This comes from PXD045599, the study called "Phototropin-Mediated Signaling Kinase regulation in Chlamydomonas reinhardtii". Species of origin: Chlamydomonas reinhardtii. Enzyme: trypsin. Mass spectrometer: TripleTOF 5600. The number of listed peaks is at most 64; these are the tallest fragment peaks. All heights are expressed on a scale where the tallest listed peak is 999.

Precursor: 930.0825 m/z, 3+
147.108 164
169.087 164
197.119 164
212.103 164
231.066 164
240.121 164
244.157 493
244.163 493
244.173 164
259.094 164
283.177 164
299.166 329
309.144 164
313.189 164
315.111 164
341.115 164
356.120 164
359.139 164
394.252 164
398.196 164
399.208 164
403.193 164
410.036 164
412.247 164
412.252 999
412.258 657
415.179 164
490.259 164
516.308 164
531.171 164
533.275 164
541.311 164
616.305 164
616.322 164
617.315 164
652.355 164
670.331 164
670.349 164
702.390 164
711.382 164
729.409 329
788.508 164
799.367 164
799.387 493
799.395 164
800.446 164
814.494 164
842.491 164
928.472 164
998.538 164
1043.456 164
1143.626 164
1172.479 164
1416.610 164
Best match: PAASAFALLGEDGGDDEEDEEEEPAPK (probable, 90%)
Modifications: none; Monoisotopic mass: 2787.1883 Da; Error: +13.4 ppm; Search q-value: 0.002; Protein match: Eukaryotic translation initiation factor 5B (CHLRE_02g078100v5, A0A2K3E0D8); Precursor neutral mass: 2787.226 Da
Peaks accounted for:
244.16,y(2)
398.20,b(5)
412.26,y(4)
616.31,b(7)
670.35,y(6)
711.38,b(8)-H2O
799.39,y(7)
842.49,b(9)
1043.46,y(9)
1172.48,y(10)